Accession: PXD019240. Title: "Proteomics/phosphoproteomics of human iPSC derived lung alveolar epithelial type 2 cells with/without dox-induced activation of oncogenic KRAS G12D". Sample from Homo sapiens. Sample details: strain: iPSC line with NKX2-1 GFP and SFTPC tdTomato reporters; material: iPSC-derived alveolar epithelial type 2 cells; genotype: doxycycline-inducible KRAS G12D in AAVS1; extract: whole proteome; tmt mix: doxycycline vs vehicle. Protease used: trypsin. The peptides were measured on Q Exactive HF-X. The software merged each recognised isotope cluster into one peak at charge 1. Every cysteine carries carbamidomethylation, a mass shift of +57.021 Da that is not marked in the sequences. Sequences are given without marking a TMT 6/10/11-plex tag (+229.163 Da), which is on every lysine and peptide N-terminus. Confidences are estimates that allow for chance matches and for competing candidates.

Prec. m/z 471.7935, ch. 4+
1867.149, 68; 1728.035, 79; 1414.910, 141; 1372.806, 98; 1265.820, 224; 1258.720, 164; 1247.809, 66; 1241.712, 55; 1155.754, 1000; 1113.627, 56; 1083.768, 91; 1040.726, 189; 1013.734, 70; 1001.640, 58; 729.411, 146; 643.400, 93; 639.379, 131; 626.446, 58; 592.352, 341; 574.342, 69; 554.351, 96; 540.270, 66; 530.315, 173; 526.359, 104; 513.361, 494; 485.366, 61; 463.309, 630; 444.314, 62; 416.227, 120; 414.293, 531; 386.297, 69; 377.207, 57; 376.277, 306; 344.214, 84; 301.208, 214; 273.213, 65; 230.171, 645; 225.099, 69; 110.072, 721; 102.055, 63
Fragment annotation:
y(1) +K 376.28
y(2) +S 463.31
y(3) +E 592.35
y(4) +H 729.41
y(7) +GKD 1258.72
b(1) +A 301.21
b(2) +L 414.29
b(3) +V 513.36
b(4) +I 626.45
b(6) +GK 1040.73
b(7) +D 1155.75
y(3)-H2O 574.34
a(1) 273.21
a(2) 386.30
a(3) 485.37
int GKD 530.32
int IGKD 643.40
imm E 102.06
imm H 110.07
whole tag 230.17
ID: ALVIGKDHESK (0.99)
Modified residues: only the fixed ones
Elemental formula: C76[13C]12H149N18[15N]3O23
Mass error: +0.0 ppm
Protein match: Chromodomain Y-like protein (CDYL, Q9Y232)
Protein's organism: Homo sapiens
Precursor neutral mass: 1883.145 Da